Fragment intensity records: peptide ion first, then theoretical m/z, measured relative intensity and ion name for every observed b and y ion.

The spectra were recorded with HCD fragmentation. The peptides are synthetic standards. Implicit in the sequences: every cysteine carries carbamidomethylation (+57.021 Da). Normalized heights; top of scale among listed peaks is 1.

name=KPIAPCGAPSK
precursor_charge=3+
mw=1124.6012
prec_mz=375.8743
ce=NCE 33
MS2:
147.113 0.170 [y1];
166.102 0.060 [y3 2+];
226.155 0.120 [b2];
234.145 0.320 [y2];
254.168 0.010 [b5 2+];
331.198 0.830 [y3];
339.239 0.180 [b3];
358.673 0.080 [y7 2+];
402.235 0.070 [y4];
410.276 1.000 [b4];
459.256 0.290 [y5];
507.329 0.110 [b5];
619.287 0.150 [y6];
716.340 0.040 [y7];
724.381 0.090 [b7]
//

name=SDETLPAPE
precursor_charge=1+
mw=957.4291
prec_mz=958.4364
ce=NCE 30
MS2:
203.066 0.040 [b2];
245.113 1.000 [y2];
316.150 0.060 [y3];
332.109 0.060 [b3];
413.203 0.330 [y4];
433.157 0.110 [b4];
526.287 0.020 [y5];
546.241 0.050 [b5];
643.293 0.020 [b6];
714.330 0.010 [b7]
//

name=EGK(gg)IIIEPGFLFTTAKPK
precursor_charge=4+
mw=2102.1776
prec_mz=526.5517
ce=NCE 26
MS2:
147.113 0.060 [y1];
244.166 0.060 [y2];
323.200 0.020 [y6 2+];
384.734 0.020 [b6 2+];
396.734 0.020 [y7 2+];
402.901 0.230 [y11 3+];
443.298 0.020 [y4];
449.256 0.020 [b7 2+];
453.276 0.020 [y8 2+];
521.304 0.020 [y14 3+];
542.293 0.060 [b4];
544.345 0.050 [y5];
555.321 0.060 [y10 2+];
603.848 1.000 [y11 2+];
645.393 0.070 [y6];
655.377 0.120 [b5];
668.369 0.190 [y12 2+];
724.911 0.150 [y13 2+];
768.461 0.070 [b6];
781.453 0.030 [y14 2+];
792.461 0.080 [y7];
897.504 0.060 [b7];
905.545 0.030 [y8]
//

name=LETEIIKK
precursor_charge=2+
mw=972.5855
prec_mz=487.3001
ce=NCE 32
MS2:
243.134 0.840 [b2];
344.182 0.250 [b3];
366.237 0.240 [y6 2+];
388.292 0.350 [y3];
430.758 0.160 [y7 2+];
473.224 0.090 [b4];
501.376 0.240 [y4];
630.419 0.170 [y5];
731.466 1.000 [y6];
860.509 0.500 [y7]
//

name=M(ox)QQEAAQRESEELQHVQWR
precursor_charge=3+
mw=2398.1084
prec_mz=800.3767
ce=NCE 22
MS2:
175.119 0.200 [y1];
276.101 0.400 [b2];
361.198 0.150 [y2];
363.196 0.300 [y5 2+];
404.160 0.200 [b3];
427.225 0.100 [y6 2+];
483.767 0.200 [y7 2+];
489.257 0.400 [y3];
533.202 0.150 [b4];
548.288 0.200 [y8 2+];
588.325 0.350 [y4];
604.240 0.100 [b5];
652.780 0.100 [b11 2+];
656.326 0.150 [y10 2+];
717.302 0.400 [b12 2+];
725.384 0.650 [y5];
773.844 0.350 [b13 2+];
798.898 0.100 [y12 2+];
837.873 0.350 [b14 2+];
853.443 0.450 [y6];
862.927 0.150 [y13 2+];
898.445 0.300 [y14 2+];
906.402 0.650 [b15 2+];
933.964 0.450 [y15 2+];
955.937 0.400 [b16 2+];
959.436 0.100 [b8];
966.527 0.150 [y7];
998.485 0.700 [y16 2+];
1019.966 0.200 [b17 2+];
1062.515 1.000 [y17 2+];
1113.006 0.200 [b18 2+];
1126.544 0.100 [y18 2+];
1304.554 0.100 [b11];
1311.644 0.100 [y10];
1674.739 0.100 [b14]
//

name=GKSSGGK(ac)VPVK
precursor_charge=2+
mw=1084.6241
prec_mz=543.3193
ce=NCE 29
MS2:
147.113 0.170 [y1];
186.124 0.630 [b2];
246.181 0.010 [y2];
273.156 0.090 [b3];
343.234 0.440 [y3];
360.188 0.050 [b4];
420.732 0.070 [b9 2+];
442.302 0.060 [y4];
470.267 0.020 [b10 2+];
514.809 0.120 [y10 2+];
644.336 0.040 [b7];
669.429 0.070 [y6];
726.451 0.280 [y7];
743.405 0.210 [b8];
813.483 0.330 [y8];
840.457 0.010 [b9];
900.515 1.000 [y9];
939.526 0.100 [b10]
//

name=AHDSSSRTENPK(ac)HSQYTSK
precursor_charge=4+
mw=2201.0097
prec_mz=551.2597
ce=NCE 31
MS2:
147.113 0.130 [y1];
209.103 0.620 [b2];
234.145 0.160 [y2];
324.130 0.040 [b3];
335.193 0.050 [y3];
371.167 0.030 [b7 2+];
425.706 0.220 [y7 2+];
486.212 0.040 [b9 2+];
487.904 0.120 [y12 3+];
498.256 0.040 [y4];
526.241 0.130 [b14 3+];
543.234 0.210 [b10 2+];
559.285 0.210 [y9 2+];
568.928 0.160 [b15 3+];
616.307 0.030 [y10 2+];
626.314 0.050 [y5];
626.970 0.200 [y16 3+];
656.965 0.040 [b17 3+];
665.312 1.000 [y17 3+];
676.813 0.070 [b12 2+];
710.998 0.110 [y18 3+];
713.346 0.360 [y6];
850.405 0.390 [y7]
//

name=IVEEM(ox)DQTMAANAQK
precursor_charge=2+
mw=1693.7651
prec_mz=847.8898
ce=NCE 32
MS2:
147.113 0.230 [y1];
213.160 0.910 [b2];
275.171 0.250 [y2];
342.202 0.350 [b3];
346.208 0.450 [y3];
460.251 0.630 [y4];
471.245 0.160 [b4];
531.289 0.840 [y5];
602.326 0.980 [y6];
612.771 0.080 [y11 2+];
618.280 0.080 [b5];
733.366 0.790 [y7];
834.414 1.000 [y8];
861.366 0.050 [b7];
962.472 0.380 [y9];
1077.499 0.750 [y10];
1224.535 0.360 [y11];
1353.577 0.230 [y12];
1482.620 0.260 [y13]
//